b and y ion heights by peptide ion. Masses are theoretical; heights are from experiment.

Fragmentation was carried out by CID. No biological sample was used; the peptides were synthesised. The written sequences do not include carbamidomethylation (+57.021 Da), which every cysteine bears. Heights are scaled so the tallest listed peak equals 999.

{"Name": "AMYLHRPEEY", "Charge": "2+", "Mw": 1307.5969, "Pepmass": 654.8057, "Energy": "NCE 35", "mz": [203.085, 311.124, 366.148, 415.693, 472.235, 479.232, 499.747, 537.219, 553.767, 564.269, 616.291, 619.287, 693.320, 772.392, 830.379, 943.463, 998.488, 1106.526, 1127.530], "intensity": [50, 30, 280, 220, 140, 40, 100, 320, 619, 509, 240, 110, 619, 480, 999, 300, 50, 170, 20], "ann": ["b2+", "y2+", "b3+", "y6++", "y7++", "b4+", "b8++", "y4+", "y8++", "b9++", "b5+", "y9++", "y5+", "b6+", "y6+", "y7+", "b8+", "y8+", "b9+"]}

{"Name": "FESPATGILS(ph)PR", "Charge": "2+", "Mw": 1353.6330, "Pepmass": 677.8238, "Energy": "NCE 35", "mz": [272.172, 277.118, 361.683, 364.150, 412.207, 439.170, 447.726, 461.203, 496.252, 532.240, 539.768, 552.254, 604.290, 633.288, 665.338, 690.309, 722.360, 803.393, 823.407, 894.444, 916.477, 991.497, 1078.529, 1083.476, 1180.529, 1207.572], "intensity": [290, 280, 20, 320, 20, 290, 140, 50, 569, 200, 999, 509, 130, 310, 90, 30, 420, 140, 340, 120, 190, 719, 370, 20, 20, 50], "ann": ["y2+", "b2+", "y6++", "b3+", "y7++", "y3+", "y8++", "b4+", "y9++", "b5+", "y10++", "y4+", "y11++", "b6+", "y5+", "b7+", "y6+", "b8+", "y7+", "y8+", "b9+", "y9+", "y10+", "b10+", "b11+", "y11+"]}

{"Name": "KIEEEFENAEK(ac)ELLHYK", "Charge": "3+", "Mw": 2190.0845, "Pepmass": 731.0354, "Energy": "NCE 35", "mz": [242.186, 310.176, 371.229, 447.235, 486.779, 500.271, 510.238, 545.756, 551.301, 560.319, 586.819, 629.314, 643.841, 673.403, 695.330, 708.362, 759.852, 776.383, 781.896, 802.446, 816.394, 846.417, 872.936, 905.425, 910.939, 941.465, 972.551, 975.460, 1019.468, 1022.997, 1032.002, 1090.505, 1101.594, 1172.631, 1219.548, 1286.674, 1389.653, 1415.717, 1518.696, 1744.864], "intensity": [20, 110, 40, 190, 110, 40, 10, 30, 40, 220, 50, 50, 80, 180, 50, 40, 90, 60, 110, 300, 50, 80, 30, 120, 250, 200, 250, 869, 80, 310, 999, 90, 140, 50, 80, 50, 10, 10, 20, 30], "ann": ["b2+", "y2+", "b3+", "y3+", "y7++", "b4+", "b8++", "b9++", "y8++", "y4+", "y9++", "b5+", "y10++", "y5+", "b11++", "y11++", "b12++", "b6+", "y12++", "y6+", "b13++", "y13++", "b14++", "b7+", "y14++", "b15++", "y7+", "y15++", "b8+", "b16++", "y16++", "b9+", "y8+", "y9+", "b10+", "y10+", "b11+", "y11+", "b12+", "b14+"]}

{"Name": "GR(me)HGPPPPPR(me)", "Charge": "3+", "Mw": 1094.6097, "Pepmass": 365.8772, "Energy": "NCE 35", "mz": [189.135, 211.617, 228.146, 240.650, 260.143, 286.187, 289.176, 308.669, 337.703, 357.196, 383.240, 405.722, 422.226, 480.293, 519.279, 519.801, 577.346], "intensity": [10, 30, 20, 40, 500, 20, 170, 999, 160, 260, 200, 10, 180, 500, 60, 10, 300], "ann": ["y1+", "b4++", "b2+", "y4++", "b5++", "y2+", "y5++", "b6++", "y6++", "b7++", "y3+", "b8++", "b4+", "y4+", "b5+", "y9++", "y5+"]}

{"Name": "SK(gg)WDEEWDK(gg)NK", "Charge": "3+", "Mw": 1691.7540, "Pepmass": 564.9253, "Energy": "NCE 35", "mz": [252.150, 258.632, 261.156, 309.664, 316.145, 330.177, 380.667, 402.704, 445.188, 467.225, 503.294, 516.257, 531.746, 538.228, 589.260, 595.741, 618.321, 631.283, 682.299, 716.810, 760.326, 773.831, 803.368, 804.400, 889.369, 933.442, 1062.485, 1075.448, 1190.475], "intensity": [40, 40, 140, 30, 20, 360, 60, 699, 160, 70, 470, 270, 220, 210, 330, 110, 959, 250, 999, 180, 320, 250, 50, 519, 619, 60, 10, 30, 30], "ann": ["y3++", "b3++", "y2+", "y4++", "b4++", "b2+", "b5++", "y5++", "b6++", "y6++", "y3+", "b3+", "y7++", "b7++", "y8++", "b8++", "y4+", "b4+", "y9++", "b9++", "b5+", "b10++", "y10++", "y5+", "b6+", "y6+", "y7+", "b7+", "b8+"]}

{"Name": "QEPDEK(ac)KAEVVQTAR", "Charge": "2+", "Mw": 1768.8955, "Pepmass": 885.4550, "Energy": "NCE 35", "mz": [347.204, 470.188, 475.262, 574.331, 586.343, 599.231, 650.865, 673.399, 756.904, 769.336, 798.399, 802.442, 821.426, 873.479, 897.431, 968.468, 1001.574, 1097.511, 1171.679, 1196.579, 1295.648, 1300.722, 1512.802, 1595.791], "intensity": [30, 10, 60, 110, 100, 20, 210, 120, 999, 30, 50, 80, 90, 320, 10, 10, 140, 20, 70, 40, 20, 100, 70, 10], "ann": ["y3+", "b4+", "y4+", "y5+", "y10++", "b5+", "y11++", "y6+", "y13++", "b6+", "b14++", "y7+", "y14++", "y8+", "b7+", "b8+", "y9+", "b9+", "y10+", "b10+", "b11+", "y11+", "y13+", "b14+"]}

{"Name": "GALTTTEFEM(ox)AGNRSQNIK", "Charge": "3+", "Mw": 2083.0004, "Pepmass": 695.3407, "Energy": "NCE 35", "mz": [242.150, 343.198, 444.245, 458.752, 494.270, 545.293, 567.788, 589.330, 632.309, 674.336, 705.843, 770.365, 791.862, 821.404, 855.891, 871.412, 912.913, 921.936, 969.455, 978.478], "intensity": [24, 61, 24, 37, 24, 24, 61, 12, 61, 134, 195, 280, 24, 634, 37, 779, 37, 999, 85, 85], "ann": ["b3+", "b4+", "b5+", "y8++", "y9++", "b6+", "y10++", "y5+", "y11++", "b7+", "y12++", "y13++", "b15++", "b8+", "b16++", "y15++", "b17++", "y16++", "b18++", "y17++"]}

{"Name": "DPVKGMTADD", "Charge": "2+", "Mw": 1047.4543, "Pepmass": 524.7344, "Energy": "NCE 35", "mz": [213.087, 249.072, 312.155, 320.109, 365.184, 369.160, 400.702, 418.695, 421.157, 440.250, 458.216, 467.221, 497.272, 552.197, 609.218, 628.312, 729.360, 737.313, 800.397, 836.382, 915.424], "intensity": [80, 310, 210, 70, 20, 10, 60, 70, 140, 120, 999, 170, 70, 30, 180, 250, 190, 340, 509, 110, 170], "ann": ["b2+", "y2+", "b3+", "y3+", "b7++", "y7++", "b8++", "y8++", "y4+", "b4+", "b9++", "y9++", "b5+", "y5+", "y6+", "b6+", "b7+", "y7+", "b8+", "y8+", "b9+"]}

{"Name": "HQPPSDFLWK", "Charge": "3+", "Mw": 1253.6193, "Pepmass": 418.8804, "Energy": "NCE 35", "mz": [147.113, 223.642, 230.619, 266.125, 274.135, 297.176, 331.648, 333.192, 354.689, 363.178, 398.205, 405.182, 446.276, 460.230, 461.725, 495.258, 547.262, 554.764, 559.287, 593.345, 662.289, 708.372, 795.404, 809.358], "intensity": [250, 107, 214, 178, 321, 535, 321, 535, 214, 285, 107, 535, 999, 36, 571, 71, 250, 143, 107, 892, 285, 285, 143, 143], "ann": ["y1+", "y3++", "b4++", "b2+", "b5++", "y4++", "b6++", "y2+", "y5++", "b3+", "y6++", "b7++", "y3+", "b4+", "b8++", "y8++", "b5+", "b9++", "y9++", "y4+", "b6+", "y5+", "y6+", "b7+"]}

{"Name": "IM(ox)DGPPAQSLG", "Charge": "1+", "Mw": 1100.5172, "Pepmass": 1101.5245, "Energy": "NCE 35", "mz": [530.228, 572.304, 669.357, 698.318, 726.378, 826.376, 841.405, 913.408, 988.440, 1026.492], "intensity": [10, 40, 629, 230, 250, 719, 280, 220, 50, 999], "ann": ["b5+", "y6+", "y7+", "b7+", "y8+", "b8+", "y9+", "b9+", "y10+", "b10+"]}

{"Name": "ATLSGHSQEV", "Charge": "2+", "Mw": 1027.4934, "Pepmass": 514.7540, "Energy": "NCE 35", "mz": [173.092, 247.129, 286.176, 300.143, 328.654, 373.208, 375.187, 391.693, 428.712, 430.230, 456.215, 462.219, 479.235, 567.289, 599.278, 654.321, 656.300, 743.332, 782.379, 856.416, 911.422], "intensity": [50, 50, 20, 10, 10, 50, 30, 40, 270, 50, 999, 20, 120, 20, 30, 20, 90, 170, 140, 110, 170], "ann": ["b2+", "y2+", "b3+", "y5++", "y6++", "b4+", "y3+", "b8++", "y8++", "b5+", "b9++", "y4+", "y9++", "b6+", "y5+", "b7+", "y6+", "y7+", "b8+", "y8+", "b9+"]}